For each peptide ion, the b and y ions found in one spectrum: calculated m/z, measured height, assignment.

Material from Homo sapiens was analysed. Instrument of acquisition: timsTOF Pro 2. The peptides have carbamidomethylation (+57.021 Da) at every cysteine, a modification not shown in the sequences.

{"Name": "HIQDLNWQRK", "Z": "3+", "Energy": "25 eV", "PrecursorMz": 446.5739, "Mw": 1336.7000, "mass_to_charge": [251.150,303.214,422.743,431.272,494.236,544.286,600.828,607.320,617.352,721.363,731.395,844.479,959.506], "h": [28,23,30,19,100,3,25,27,34,18,23,11,15], "label": ["b2","y2","y6 2+","y3","b4","y8 2+","y9 2+","b5","y4","b6","y5","y6","y7"]}

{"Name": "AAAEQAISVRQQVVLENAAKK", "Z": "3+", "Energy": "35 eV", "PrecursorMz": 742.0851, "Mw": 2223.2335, "mass_to_charge": [343.161,346.245,417.282,471.220,499.275,531.325,542.257,627.333,655.341,660.367,676.868,692.407,726.402,741.941,742.373,773.452,782.944,785.457,841.441,841.999,872.520,877.518,941.547,971.588,997.543,1006.068,1041.587,1099.647,1383.807], "h": [20,38,32,39,32,27,35,34,12,31,35,34,49,32,66,22,30,54,17,97,74,100,68,33,33,49,40,18,9], "label": ["b4","y3","y4","b5","b10 2+","y5","b6","b12 2+","b7","y6","b13 2+","y12 2+","b14 2+","y13 2+","b8","y7","b15 2+","y14 2+","b9","y15 2+","y8","y16 2+","y17 2+","y9","b10","y18 2+","y19 2+","y10","y12"]}

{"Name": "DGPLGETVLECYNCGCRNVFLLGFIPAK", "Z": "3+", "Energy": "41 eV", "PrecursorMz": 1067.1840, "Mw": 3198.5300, "mass_to_charge": [383.193,440.214,569.257,575.355,632.377,670.304,745.461,769.373,796.443,882.457,933.479,1005.613,1011.499,1015.011,1048.435,1095.026,1097.969,1159.548,1171.530,1216.090,1284.588,1316.148,1334.593,1380.669,1409.180,1443.175,1448.636,1465.722,1608.667], "h": [56,77,49,56,41,54,37,69,89,46,44,50,45,58,84,73,82,58,14,100,52,76,52,80,73,75,37,54,6], "label": ["b4","b5","b6","y5","y6","b7","y7","b8","y14 2+","b9","y16 2+","y9","b10","y17 2+","b18 2+","y18 2+","b19 2+","y19 2+","b11","y20 2+","b22 2+","y22 2+","b12","y23 2+","y24 2+","b25 2+","b13","y25 2+","b14"]}

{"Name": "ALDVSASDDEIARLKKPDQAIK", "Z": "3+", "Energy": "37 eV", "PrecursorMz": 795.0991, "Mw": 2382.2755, "mass_to_charge": [300.155,399.224,459.293,486.256,557.293,671.372,672.326,728.868,755.459,759.352,799.467,812.973,870.486,914.002,949.521,963.002,993.037,1027.032,1040.646,1042.571,1100.084,1156.626], "h": [90,52,42,66,41,33,44,31,75,48,26,65,73,75,100,38,57,45,35,77,61,58], "label": ["b3","b4","y4","b5","b6","y6","b13 2+","b14 2+","y13 2+","b8","y7","y14 2+","y15 2+","y16 2+","y17 2+","b18 2+","y18 2+","b19 2+","y9","y19 2+","y20 2+","y21 2+"]}

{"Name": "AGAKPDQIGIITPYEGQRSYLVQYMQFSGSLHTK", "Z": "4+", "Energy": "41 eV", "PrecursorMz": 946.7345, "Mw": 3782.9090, "mass_to_charge": [365.198,385.219,419.725,425.251,476.267,498.303,502.762,532.809,540.278,568.282,583.332,642.357,649.814,668.336,713.843,729.389,763.377,838.442,876.457,901.451,948.502,951.526,992.018,1004.516,1064.610,1073.550,1087.047,1135.556,1165.658,1179.626,1243.656,1310.137,1325.187,1360.661,1390.707,1425.774,1558.797], "h": [27,35,24,31,30,26,42,7,43,44,29,22,38,23,39,27,19,29,25,22,100,25,25,22,15,23,38,29,21,27,16,31,27,18,14,25,13], "label": ["y7 2+","y3","b9 2+","b5","b10 2+","y4","y9 2+","b11 2+","b6","y10 2+","b12 2+","y6","y11 2+","b7","y12 2+","y7","y13 2+","b9","y8","y15 2+","b18 2+","b10","b19 2+","y9","b11","b20 2+","y18 2+","y10","b12","b22 2+","b23 2+","y22 2+","b24 2+","y23 2+","b25 2+","b14","y27 2+"]}

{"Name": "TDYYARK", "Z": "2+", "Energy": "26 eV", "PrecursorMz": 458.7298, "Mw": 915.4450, "mass_to_charge": [374.251,380.145,537.314,700.378,770.347,815.405], "h": [63,58,70,100,29,23], "label": ["y3","b3","y4","y5","b6","y6"]}

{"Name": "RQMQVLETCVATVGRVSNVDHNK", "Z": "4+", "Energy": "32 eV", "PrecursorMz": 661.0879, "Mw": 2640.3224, "mass_to_charge": [378.713,398.215,416.207,513.242,544.266,612.310,612.826,643.334,663.350,698.868,748.402,756.419,787.395,813.385,828.418,878.942,885.461,912.453,943.463,958.496,986.509,1000.005,1146.539,1224.644,1325.692], "h": [38,35,39,8,29,20,31,76,47,47,36,65,49,34,33,100,35,21,48,16,19,25,20,36,7], "label": ["b6 2+","y3","b3","y4","b4","y5","y11 2+","b5","y12 2+","y13 2+","y14 2+","b6","b14 2+","y7","y15 2+","y16 2+","b7","y8","y17 2+","b17 2+","b8","y18 2+","b9","y11","y12"]}

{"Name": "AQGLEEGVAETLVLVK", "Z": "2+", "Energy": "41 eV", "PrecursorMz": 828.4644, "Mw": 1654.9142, "mass_to_charge": [246.181,257.124,359.265,370.208,458.334,499.251,628.294,672.465,685.315,784.384,801.508,872.545,971.614,984.463,1028.635,1085.511,1157.678,1286.720,1297.663,1399.804,1456.826], "h": [21,89,44,48,56,39,53,67,27,45,34,73,24,38,100,25,21,65,20,9,41], "label": ["y2","b3","y3","b4","y4","b5","b6","y6","b7","b8","y7","y8","y9","b10","y10","b11","y11","y12","b13","y13","y14"]}

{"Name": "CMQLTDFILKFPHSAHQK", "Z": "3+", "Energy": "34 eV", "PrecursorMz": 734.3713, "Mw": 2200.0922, "mass_to_charge": [275.171,292.078,402.709,412.230,420.137,533.221,570.299,596.833,634.269,653.375,707.358,726.909,747.878,784.423,804.411,834.946,891.489,895.442,896.364,951.480,955.518,963.971,1009.448,1021.038,1028.001,1079.574,1122.532,1192.659,1668.886], "h": [63,30,65,59,99,60,43,53,31,35,36,44,38,54,79,100,94,82,42,57,99,50,5,51,44,49,48,36,36], "label": ["y2","b2","y7 2+","y3","b3","b4","y5","y10 2+","b5","y11 2+","y6","y12 2+","b12 2+","y13 2+","y7","y14 2+","y15 2+","b15 2+","b7","y8","y16 2+","b16 2+","b8","y17 2+","b17 2+","y9","b9","y10","y14"]}

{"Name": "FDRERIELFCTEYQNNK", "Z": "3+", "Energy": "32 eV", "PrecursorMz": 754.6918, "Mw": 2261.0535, "mass_to_charge": [419.204,473.741,666.321,683.832,798.877,857.914,880.409,944.438,1058.481,1059.558], "h": [13,73,100,36,57,23,51,59,30,24], "label": ["b3","b7 2+","y5","b10 2+","b12 2+","y13 2+","b13 2+","b14 2+","b16 2+","b8"]}

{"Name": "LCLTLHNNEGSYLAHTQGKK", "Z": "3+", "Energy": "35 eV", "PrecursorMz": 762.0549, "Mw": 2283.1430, "mass_to_charge": [274.122,441.761,460.288,561.336,576.777,601.338,620.293,659.841,698.394,716.863,738.397,769.432,773.884,842.414,862.415,882.516,949.479,1006.021,1045.579,1069.526,1086.037,1132.611,1152.547,1239.579], "h": [71,100,6,74,62,12,15,57,44,42,59,40,48,63,27,43,8,39,37,51,55,41,43,13], "label": ["b2","y8 2+","y4","y5","b10 2+","b5","b11 2+","y12 2+","y6","y13 2+","b6","y7","y14 2+","y15 2+","b15 2+","y8","y17 2+","y18 2+","y9","b19 2+","y19 2+","y10","b10","b11"]}